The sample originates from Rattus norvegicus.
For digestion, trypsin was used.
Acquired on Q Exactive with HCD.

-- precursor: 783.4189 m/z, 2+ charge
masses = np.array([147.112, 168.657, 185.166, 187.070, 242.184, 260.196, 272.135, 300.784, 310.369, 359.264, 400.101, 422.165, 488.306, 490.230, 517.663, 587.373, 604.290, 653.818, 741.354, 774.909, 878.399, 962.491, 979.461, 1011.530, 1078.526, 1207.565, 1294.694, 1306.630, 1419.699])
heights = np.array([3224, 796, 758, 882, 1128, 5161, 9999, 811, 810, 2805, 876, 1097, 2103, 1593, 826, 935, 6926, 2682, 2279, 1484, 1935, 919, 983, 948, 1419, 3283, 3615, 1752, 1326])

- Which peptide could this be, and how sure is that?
  RDPSVGEHTVEVLK - firm, 99%

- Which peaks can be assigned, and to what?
  * 147.112 = y1 +K
* 260.196 = y2 +L
* 359.264 = y3 +V
* 488.306 = y4 +E
* 587.373 = y5 +V
* 1011.530 = y9
* 1294.694 = y12 +PSV
* 272.135 = b2 +RD
* 741.354 = b7
* 878.399 = b8 +H
* 979.461 = b9 +T
* 490.230 = b9++
* 1078.526 = b10 +V
* 1207.565 = b11 +E
* 604.290 = b11++
* 1306.630 = b12 +V
* 653.818 = b12++
* 1419.699 = b13 +L
* 242.184 = y2-H2O
* 774.909 = p-NH3++
* 187.070 = internal GE

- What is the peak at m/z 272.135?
  What appears at m/z 272.135 is b2, namely the first 2 residues (RD), charge 1+.